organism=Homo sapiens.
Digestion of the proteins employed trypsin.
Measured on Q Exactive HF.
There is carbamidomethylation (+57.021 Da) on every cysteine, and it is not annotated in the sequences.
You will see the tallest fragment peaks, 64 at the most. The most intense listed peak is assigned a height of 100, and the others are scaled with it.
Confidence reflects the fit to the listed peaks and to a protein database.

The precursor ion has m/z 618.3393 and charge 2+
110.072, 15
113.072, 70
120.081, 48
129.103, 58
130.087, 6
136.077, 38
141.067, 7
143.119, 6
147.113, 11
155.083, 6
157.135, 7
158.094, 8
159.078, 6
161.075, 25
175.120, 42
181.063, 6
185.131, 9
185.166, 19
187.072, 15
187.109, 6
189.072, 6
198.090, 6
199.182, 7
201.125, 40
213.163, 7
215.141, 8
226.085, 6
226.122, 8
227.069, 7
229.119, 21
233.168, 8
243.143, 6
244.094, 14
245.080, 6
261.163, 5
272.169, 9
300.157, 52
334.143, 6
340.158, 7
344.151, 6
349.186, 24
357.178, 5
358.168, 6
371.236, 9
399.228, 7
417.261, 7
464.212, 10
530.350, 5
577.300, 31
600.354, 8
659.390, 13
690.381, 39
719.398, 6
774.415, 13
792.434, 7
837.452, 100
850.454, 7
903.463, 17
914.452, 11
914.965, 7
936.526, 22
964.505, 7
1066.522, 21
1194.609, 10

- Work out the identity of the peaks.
  y1: 175.120
y3: 349.186
y4: 464.212
y5: 577.300
y6: 690.381
y7: 837.452
y8: 936.526
b2: 187.072
b3: 300.157
b4: 399.228
y1-NH3: 158.094
a2: 159.078
imm(F): 120.081

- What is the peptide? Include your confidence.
  ADLVFIIDSSR
Reliability: 99%

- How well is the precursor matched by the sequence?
  Error in ppm: +6.7 (calculated m/z 618.3352).